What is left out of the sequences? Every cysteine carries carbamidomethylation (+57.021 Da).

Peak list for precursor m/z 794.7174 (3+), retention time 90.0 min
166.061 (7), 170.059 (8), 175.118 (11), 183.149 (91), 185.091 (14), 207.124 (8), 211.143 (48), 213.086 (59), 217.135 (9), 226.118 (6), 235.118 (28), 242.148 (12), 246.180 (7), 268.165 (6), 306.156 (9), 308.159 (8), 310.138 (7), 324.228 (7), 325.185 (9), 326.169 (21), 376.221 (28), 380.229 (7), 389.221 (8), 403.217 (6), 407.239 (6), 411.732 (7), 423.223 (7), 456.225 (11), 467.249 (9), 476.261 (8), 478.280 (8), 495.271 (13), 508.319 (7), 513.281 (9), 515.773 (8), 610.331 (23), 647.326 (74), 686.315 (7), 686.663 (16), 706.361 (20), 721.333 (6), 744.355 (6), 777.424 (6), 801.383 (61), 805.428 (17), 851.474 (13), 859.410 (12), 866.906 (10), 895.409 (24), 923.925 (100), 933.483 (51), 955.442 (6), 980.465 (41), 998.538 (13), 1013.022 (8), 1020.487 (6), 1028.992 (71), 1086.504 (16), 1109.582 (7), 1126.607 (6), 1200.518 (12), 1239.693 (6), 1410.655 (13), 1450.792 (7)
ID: LPDPLGGMPAMWTRPN(deam)GMQVGR
Posterior probability: 0.90
Mods: deamidation on N16
Elemental formula: C103H164N30O29S3
Calculated mass: 2381.1443 Da
Precursor error: -5.8 ppm
Share of listed intensity explained: 60%
Backbone bonds with an ion: 10 of 21
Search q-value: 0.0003
From protein: Gamma-glutamyl phosphate reductase (proA, A0A0K2GFW8)
Residues: 110-131
Taxon: Nitrospira moscoviensis
Neutral mass: 2381.130 Da
Matched peaks: y1 at 175.118 | y6 at 647.326 | y8 at 859.410 | y14^2 at 801.383 | y15^2 at 866.906 | y16^2 at 895.409 | y17^2 at 923.925 | y18^2 at 980.465 | y19^2 at 1028.992 | y20^2 at 1086.504 | b2 at 211.143 | b3 at 326.169 | b4 at 423.223 | y19-NH3^2 at 1020.487 | b3-H2O at 308.159 | a2 at 183.149 | int PD-CO at 185.091 | int PD at 213.086 | int PLG at 268.165 | int PDP at 310.138 | int PLGG at 325.185 | int PLGGM at 456.225

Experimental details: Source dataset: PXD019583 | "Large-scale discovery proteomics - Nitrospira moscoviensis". Source organism: Nitrospira moscoviensis. Experimental condition: run type: fraction series; strain: M-1; genome: NZ_CP011801.1; material: cells; medium: NOB mineral salts medium with nitrite; setting: membrane bioreactor, steady state; extract: soluble protein fraction, high pH reversed-phase fractionated; fraction: high pH fraction 8. Enzyme: trypsin. MS used: Q Exactive.